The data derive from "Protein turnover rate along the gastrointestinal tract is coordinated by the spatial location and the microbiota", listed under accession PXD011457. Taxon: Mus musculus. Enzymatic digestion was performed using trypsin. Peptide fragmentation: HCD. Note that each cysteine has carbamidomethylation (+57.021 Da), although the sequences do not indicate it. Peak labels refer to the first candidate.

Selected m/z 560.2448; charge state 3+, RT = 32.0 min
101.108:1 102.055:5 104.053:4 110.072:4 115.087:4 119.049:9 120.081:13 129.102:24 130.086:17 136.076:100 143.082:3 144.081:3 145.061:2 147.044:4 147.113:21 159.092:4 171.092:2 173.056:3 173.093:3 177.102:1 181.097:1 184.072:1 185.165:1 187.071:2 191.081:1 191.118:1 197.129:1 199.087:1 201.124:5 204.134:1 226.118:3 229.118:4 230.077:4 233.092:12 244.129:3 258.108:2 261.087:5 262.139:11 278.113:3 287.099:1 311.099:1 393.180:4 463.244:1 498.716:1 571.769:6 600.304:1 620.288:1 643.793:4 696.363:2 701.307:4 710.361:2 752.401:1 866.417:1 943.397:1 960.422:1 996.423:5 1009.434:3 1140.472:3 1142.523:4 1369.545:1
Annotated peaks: immonium K (101.108), immonium E (102.055), immonium M (104.053), immonium F (120.081), y1-H2O (129.102), y1-NH3 (130.086), immonium Y (136.076), internal-GS (145.061), y1 (147.113), internal-DG (173.056), internal-ND (230.077), y2-H2O (244.129), b2-NH3 (261.087), y2 (262.139), b2 (278.113), internal-NDG (287.099), y3 (393.180), y9^2+ (571.769), y11^2+ (643.793), y12^2+ (701.307), y9 (1142.523)
Possible peptides:
- YNDGSPGREFYMDK: high
PTMs: none; Formula: C73H103N19O25S; Monoisotopic mass: 1677.7093 Da; Mass error: +1.9 ppm; Matched intensity: 71%; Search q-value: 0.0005; From protein: Choline transporter-like protein 1 (Slc44a1, Q6X893); Observed mass: 1677.713 Da; Residues whose order the peaks leave open: Y1-N2, G4-S5, P6-Y11